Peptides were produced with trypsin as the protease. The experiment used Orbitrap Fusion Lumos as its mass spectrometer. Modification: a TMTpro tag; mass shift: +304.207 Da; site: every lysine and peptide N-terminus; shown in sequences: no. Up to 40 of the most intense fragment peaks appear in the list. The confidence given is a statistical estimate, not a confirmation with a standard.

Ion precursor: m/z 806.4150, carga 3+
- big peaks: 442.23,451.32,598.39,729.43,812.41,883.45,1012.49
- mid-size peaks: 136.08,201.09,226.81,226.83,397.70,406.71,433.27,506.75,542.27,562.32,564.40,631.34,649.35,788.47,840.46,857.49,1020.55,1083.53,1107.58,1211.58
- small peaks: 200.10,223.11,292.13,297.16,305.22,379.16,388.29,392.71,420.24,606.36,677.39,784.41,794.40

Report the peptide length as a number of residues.
It has 15 residues.

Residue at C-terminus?
Residue: lysine (K).

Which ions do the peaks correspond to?
451.32 y1 +K, 598.39 y2 +F, 729.43 y3 +M, 857.49 y4 +Q, 1020.55 y5 +Y, 1107.58 y6 +S, 433.27 b1 +Q, 562.32 b2 +E, 649.35 b3 +S, 812.41 b4 +Y, 883.45 b5 +A, 1012.49 b6 +E, 1083.53 b7 +A, 1211.58 b8 +Q, 840.46 y4-NH3, 631.34 b3-H2O, 794.40 b4-H2O, 784.41 a4, 200.10 internal AQ, 201.09 internal AE, 292.13 internal YQ, 379.16 internal SYQ, 136.08 Imm-Y, 305.22 intact tag

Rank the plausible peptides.
QESYAEAQVSYQMFK (very strong, 99%)

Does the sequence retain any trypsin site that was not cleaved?
None were missed.

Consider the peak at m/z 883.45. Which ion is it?
m/z 883.45: b5, the first 5 residues (QESYA), charge 1+.

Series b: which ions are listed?
b1, b2, b3, b4, b5, b6, b7 and b8.